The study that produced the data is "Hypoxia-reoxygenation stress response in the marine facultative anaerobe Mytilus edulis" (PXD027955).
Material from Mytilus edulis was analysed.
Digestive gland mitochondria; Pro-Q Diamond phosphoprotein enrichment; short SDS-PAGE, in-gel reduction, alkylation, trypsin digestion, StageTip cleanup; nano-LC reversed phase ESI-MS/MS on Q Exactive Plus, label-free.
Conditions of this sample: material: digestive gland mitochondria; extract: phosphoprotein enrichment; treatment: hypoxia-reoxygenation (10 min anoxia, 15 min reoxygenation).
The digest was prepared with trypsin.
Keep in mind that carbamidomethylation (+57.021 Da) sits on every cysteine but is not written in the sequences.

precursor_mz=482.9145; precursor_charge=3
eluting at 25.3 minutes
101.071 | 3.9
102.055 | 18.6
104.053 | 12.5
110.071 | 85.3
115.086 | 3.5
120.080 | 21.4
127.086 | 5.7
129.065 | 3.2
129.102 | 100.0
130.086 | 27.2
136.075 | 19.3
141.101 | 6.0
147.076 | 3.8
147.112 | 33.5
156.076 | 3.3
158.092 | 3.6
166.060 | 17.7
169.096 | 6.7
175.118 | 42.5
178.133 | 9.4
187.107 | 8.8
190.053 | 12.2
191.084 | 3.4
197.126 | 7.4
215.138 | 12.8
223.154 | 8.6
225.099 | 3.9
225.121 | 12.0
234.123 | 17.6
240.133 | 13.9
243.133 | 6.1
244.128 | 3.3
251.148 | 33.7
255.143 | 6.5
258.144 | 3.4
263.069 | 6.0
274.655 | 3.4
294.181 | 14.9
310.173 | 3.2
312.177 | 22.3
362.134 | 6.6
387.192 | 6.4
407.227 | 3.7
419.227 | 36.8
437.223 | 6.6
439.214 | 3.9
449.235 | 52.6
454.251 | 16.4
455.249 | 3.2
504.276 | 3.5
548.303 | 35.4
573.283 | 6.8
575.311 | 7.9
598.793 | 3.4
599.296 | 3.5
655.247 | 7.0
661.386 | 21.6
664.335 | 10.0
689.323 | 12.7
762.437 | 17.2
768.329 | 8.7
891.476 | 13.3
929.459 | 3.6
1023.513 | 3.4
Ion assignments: 175.118 -> y1+, 312.177 -> y2+, 449.235 -> y3+, 225.121 -> y3++, 548.303 -> y4+, 274.655 -> y4++, 661.386 -> y5+, 762.437 -> y6+, 891.476 -> y7+, 598.793 -> y10++, 251.148 -> b2+, 158.092 -> y1-NH3+, 768.329 -> b7-H2O+, 223.154 -> a2+, 197.126 -> internal TL-H2O, 215.138 -> internal TL, 225.099 -> internal HS, 362.134 -> internal MET, 102.055 -> Imm-E, 104.053 -> Imm-M, 110.071 -> Imm-H, 599.296 -> y10++ isotope
Match: LHSSMETLVHHR [0.99]
Modified residues: none; Chemical formula: C61H99N21O18S; Calculated mass: 1445.7198 Da; Mass error: +1.3 ppm; Cleavages seen: 8 of 11; Order taken from the database: L1-H2, S3-M5